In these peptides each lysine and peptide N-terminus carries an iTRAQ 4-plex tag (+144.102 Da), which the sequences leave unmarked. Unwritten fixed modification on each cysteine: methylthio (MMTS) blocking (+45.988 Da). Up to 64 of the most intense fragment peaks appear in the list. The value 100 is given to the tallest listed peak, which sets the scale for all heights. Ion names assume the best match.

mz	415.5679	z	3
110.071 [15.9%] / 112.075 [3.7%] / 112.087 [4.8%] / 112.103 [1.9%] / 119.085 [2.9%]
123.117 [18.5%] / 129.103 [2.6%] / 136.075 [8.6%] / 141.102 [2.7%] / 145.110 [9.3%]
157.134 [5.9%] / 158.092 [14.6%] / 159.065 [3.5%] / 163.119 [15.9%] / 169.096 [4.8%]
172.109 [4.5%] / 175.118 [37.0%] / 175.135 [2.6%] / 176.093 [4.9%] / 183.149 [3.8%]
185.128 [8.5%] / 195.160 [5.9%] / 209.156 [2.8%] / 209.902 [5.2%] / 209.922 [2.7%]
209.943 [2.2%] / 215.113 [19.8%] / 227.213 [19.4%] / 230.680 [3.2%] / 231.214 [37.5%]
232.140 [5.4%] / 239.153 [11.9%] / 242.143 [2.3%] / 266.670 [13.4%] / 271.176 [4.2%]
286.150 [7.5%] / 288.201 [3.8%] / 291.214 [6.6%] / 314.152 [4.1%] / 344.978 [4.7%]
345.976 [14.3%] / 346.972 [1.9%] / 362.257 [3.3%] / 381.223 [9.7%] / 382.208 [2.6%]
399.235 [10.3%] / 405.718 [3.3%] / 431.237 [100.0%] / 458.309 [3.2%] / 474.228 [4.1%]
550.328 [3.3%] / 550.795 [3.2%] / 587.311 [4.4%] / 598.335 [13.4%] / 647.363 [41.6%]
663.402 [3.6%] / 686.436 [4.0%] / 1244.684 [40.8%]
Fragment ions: y1 +R 175.12, y2 +L 288.20, y4 +YF 598.34, b1^2+ +K 209.16, b2^2+ +D 266.67, b3 +D 647.36, b4^2+ +Y 405.72, y1-NH3 158.09, y2-NH3 271.18, precursor 1244.68, imm. R-NH3 112.09, imm. Y 136.08, cleaved tag 145.11
Ranking: {"KDDYFLR": 0.99}
Mods: only the fixed ones | Chemical formula: C52[13C]6H89N13[15N]2O15 | Mass error: +1.1 ppm | Bonds covered: 6 of 6

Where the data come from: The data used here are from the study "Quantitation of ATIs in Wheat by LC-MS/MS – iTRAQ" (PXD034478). Species in the dataset: Triticum aestivum and Triticum turgidum subsp. durum. Flour extracted with 50% 1-propanol/Tris/DTT (total extractable protein), acetone precipitation, trypsin digestion, iTRAQ 4-plex labelling, high-pH RP fractionation into 12 fractions, nanoLC on PepMap C18 with Q Exactive HF DDA. Enzyme used for proteolysis: trypsin. Instrument | Q Exactive HF.